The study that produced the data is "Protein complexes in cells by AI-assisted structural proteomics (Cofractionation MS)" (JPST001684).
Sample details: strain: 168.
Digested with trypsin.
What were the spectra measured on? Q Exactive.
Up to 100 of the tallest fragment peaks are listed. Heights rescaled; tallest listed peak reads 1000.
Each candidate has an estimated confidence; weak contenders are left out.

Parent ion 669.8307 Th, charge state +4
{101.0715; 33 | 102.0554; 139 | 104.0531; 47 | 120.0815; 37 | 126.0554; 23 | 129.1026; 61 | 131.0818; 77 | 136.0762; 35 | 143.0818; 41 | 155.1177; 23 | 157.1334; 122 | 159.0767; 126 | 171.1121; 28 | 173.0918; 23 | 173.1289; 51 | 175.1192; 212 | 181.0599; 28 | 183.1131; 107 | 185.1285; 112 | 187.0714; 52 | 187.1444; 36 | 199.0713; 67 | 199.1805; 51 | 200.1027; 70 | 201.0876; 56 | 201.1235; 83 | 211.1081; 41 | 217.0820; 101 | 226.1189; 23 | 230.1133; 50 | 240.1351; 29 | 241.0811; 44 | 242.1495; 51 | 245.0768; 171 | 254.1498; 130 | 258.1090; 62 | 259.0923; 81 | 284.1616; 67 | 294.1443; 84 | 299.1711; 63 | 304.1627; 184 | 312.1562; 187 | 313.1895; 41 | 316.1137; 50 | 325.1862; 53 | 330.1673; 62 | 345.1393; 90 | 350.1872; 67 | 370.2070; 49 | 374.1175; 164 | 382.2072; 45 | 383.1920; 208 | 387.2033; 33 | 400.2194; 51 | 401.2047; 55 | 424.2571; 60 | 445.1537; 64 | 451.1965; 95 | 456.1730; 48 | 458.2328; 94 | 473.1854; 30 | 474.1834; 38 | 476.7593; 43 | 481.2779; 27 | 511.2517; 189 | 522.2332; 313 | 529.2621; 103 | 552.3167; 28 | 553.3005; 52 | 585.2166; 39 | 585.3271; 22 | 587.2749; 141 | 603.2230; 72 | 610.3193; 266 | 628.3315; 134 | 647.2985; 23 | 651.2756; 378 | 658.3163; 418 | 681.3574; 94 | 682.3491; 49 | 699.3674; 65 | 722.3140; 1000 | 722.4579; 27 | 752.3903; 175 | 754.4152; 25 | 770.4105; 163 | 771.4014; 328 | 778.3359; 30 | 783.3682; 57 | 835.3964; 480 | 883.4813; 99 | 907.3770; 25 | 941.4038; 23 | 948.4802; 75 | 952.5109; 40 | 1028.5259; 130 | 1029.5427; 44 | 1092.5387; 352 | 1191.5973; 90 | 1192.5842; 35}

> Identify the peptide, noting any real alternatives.
ESIAQVAAISAADEEVGSLIAEAM[Oxidation]ER, confident

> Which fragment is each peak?
101.07 -> immonium Q | 102.06 -> a1 | 104.05 -> immonium M | 131.08 -> int SA-CO | 143.08 -> int AA | 157.13 -> int IA-CO | 159.08 -> int SA | 171.11 -> int VA | 173.09 -> int AE-CO | 173.13 -> int SI-CO | 175.12 -> y1 | 183.11 -> int SI-H2O | 185.13 -> int IA | 187.07 -> int AD | 199.07 -> b2-H2O | 200.10 -> int AQ | 201.09 -> int AE | 201.12 -> int SI | 217.08 -> b2 | 230.11 -> int SAA | 241.08 -> int EE-H2O | 242.15 -> int VAA | 245.08 -> int DE | 258.11 -> int AAD | 259.09 -> int EE | 299.17 -> int AQV | 304.16 -> y2 | 312.16 -> b3-H2O | 313.19 -> int IAQ | 316.11 -> int ADE | 330.17 -> b3 | 345.14 -> int SAAD | 370.21 -> int AQVA | 374.12 -> int DEE | 383.19 -> b4-H2O | 400.22 -> int SIAQ | 401.20 -> b4 | 445.15 -> int ADEE | 451.20 -> y3 | 458.23 -> y4-CH4SO | 473.19 -> int DEEV | 511.25 -> b5-H2O | 522.23 -> y4 | 529.26 -> b5 | 587.27 -> y5-CH4SO | 610.32 -> b6-H2O | 628.33 -> b6 | 651.28 -> y5 | 658.32 -> y6-CH4SO | 681.36 -> b7-H2O | 682.35 -> b7-NH3 | 699.37 -> b7 | 722.31 -> y6 | 752.39 -> b8-H2O | 770.41 -> b8 | 771.40 -> y7-CH4SO | 835.40 -> y7 | 883.48 -> b9 | 948.48 -> y8 | 952.51 -> b10-H2O | 1092.54 -> y10 | 1191.60 -> y11

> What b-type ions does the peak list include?
b2, b3, b4, b5, b6, b7, b8 and b9.

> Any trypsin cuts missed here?
No.

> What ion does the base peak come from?
m/z: 722.3140 | Ion: y6 | Description: the last 6 residues (AEAMER), charge 1+

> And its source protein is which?
Chaperonin GroEL (groEL, P28598), residues 141 to 166; it is shared, with other genes numbering 1.